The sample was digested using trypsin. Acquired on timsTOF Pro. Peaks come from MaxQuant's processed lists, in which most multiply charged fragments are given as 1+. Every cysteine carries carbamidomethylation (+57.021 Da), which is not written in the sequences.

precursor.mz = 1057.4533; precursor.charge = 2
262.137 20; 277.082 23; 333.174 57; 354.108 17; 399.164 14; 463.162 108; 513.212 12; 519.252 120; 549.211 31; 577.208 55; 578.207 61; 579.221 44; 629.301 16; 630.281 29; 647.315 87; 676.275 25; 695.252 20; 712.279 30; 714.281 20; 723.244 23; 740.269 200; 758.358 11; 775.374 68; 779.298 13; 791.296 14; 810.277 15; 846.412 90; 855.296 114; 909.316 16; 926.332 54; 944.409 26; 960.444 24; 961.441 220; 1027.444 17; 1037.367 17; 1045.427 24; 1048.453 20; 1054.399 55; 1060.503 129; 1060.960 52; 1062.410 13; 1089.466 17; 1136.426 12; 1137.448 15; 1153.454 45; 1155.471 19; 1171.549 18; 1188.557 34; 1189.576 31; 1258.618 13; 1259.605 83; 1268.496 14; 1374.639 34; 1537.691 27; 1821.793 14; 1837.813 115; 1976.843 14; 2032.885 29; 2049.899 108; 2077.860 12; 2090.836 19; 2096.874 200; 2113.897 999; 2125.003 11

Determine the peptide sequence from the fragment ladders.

Taking the precursor at m/z 1057.4533 with its charge of 2+, we get a neutral mass of 2112.892 Da.

y series, C-terminal residue first, counted from water plus a proton (19.018):
y2 262.137: +243.119 = possibly D + K, or G + W, or R + S (order not shown)
y3 333.174: +71.037 = A
y4 519.252: +186.078 = W
y5 647.315: +128.063 = Q
y6 775.374: +128.059 = Q
y7 846.412: +71.038 = A
y8 961.441: +115.029 = maybe D
y9 1060.503: +99.062 = V
y10 1188.557: +128.054 = Q
y11 1259.605: +71.048 = A
y12 1374.639: +115.034 = D
y13 1537.691: +163.052 = Y
y15 1837.813: +300.122 = possibly H + Y, or N + W (order not shown)
What remains between the final y ion and the whole peptide (MH+)? 276.09 = possibly E + M(+15.99) (order not shown)

Reading from the N-terminal end, the b series starts at a proton (1.007):
b2 277.082: +276.075 = possibly E + M(+15.99) (order not shown)
b3 463.162: +186.080 = W
b4 577.208: +114.046 = N
b5 740.269: +163.061 = Y
b6 855.296: +115.027 = D
b7 926.332: +71.036 = A
b8 1054.399: +128.067 = Q
b9 1153.454: +99.055 = V
b10 1268.496: +115.042 = maybe D

Together the steps give {276.075}WNYDAQV{115.042}AQQWA{243.119}, with each open stretch written as its mass.

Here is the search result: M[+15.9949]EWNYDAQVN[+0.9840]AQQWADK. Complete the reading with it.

276.075 = M[+15.9949]E (calculated 276.078)
115.042 = N[+0.9840] (calculated 115.027)
243.119 = DK (calculated 243.122)
The whole peptide comes to 2112.885 Da, against 2112.892 measured.

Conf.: 99%
Matched peaks:
ion	m/z
y2 +DK	262.137
y3 +A	333.174
y4 +W	519.252
y5 +Q	647.315
y6 +Q	775.374
y7 +A	846.412
y8 +N[+0.9840]	961.441
y9 +V	1060.503
y10 +Q	1188.557
y11 +A	1259.605
y12 +D	1374.639
y13 +Y	1537.691
y15 +WN	1837.813
b2 +M[+15.9949]E	277.082
b3 +W	463.162
b4 +N	577.208
b5 +Y	740.269
b6 +D	855.296
b7 +A	926.332
b8 +Q	1054.399
b9 +V	1153.454
b10 +N[+0.9840]	1268.496
y5-18	629.301
y5-17	630.281
y6-17	758.358
y8-17	944.409
y10-17	1171.549
b3-64	399.164
b4-64	513.212
b5-64	676.275
b5-17	723.244
b6-64	791.296
b7-17	909.316
b8-17	1037.367
b9-64	1089.466
b9-17	1136.426
a4	549.211
a5	712.279
precursor-18^2	1048.453
precursor	2113.897
int WNYD	579.221